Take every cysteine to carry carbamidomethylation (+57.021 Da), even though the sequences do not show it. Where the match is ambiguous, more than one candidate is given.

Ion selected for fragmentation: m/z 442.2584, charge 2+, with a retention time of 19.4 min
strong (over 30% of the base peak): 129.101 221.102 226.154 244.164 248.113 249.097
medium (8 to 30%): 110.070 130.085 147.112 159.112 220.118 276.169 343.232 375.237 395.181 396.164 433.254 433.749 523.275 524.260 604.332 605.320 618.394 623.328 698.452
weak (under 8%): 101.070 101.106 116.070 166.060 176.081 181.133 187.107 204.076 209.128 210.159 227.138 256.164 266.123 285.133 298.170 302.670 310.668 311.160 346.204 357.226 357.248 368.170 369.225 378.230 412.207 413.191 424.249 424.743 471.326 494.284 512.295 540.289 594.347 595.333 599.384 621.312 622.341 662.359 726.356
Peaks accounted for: y2+ = 244.164; b2-NH3+ = 249.097; y1-H2O+ = 129.101; y2-H2O+ = 226.154; b2-H2O+ = 248.113; y1+ = 147.112; b5-NH3+ = 623.328; b3-NH3+ = 396.164; p-H2O++ = 433.254; p-NH3++ = 433.749; y5+ = 618.394; internal-FK = 276.169; b4-NH3+ = 524.260; b3-H2O+ = 395.181; b4-H2O+ = 523.275; y3+ = 343.232; internal-FKV = 375.237; imm. H = 110.070; y1-NH3+ = 130.085; b5-H2O+ = 622.341; y6++ = 378.230; b3+ = 413.191; b2+ = 266.123; y4+ = 471.326; y2-NH3+ = 227.138; imm. K = 101.106; internal-HF = 285.133; a1+ = 101.070; internal-HFKV = 512.295
Proposed peptide: QHFKVPK, 0.99
Modified residues: none
Chemical formula: C42H66N12O9
Monoisotopic mass: 882.5076 Da
Precursor mass error: -6.0 ppm
Explained intensity: 70%
Protein match: 4Fe-4S ferredoxin, iron-sulfur binding domain protein (Fjoh_2539, A5FGW2)
Residues: 417-423
Neutral mass: 882.502 Da

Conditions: Sample from Flavobacterium johnsoniae UW101. The sample: strain: UW101; material: soluble fraction; extract: SDS-PAGE gel bands, trypsin digest. The peptides come from proteins digested with trypsin. Spectrometer: Orbitrap Fusion Lumos.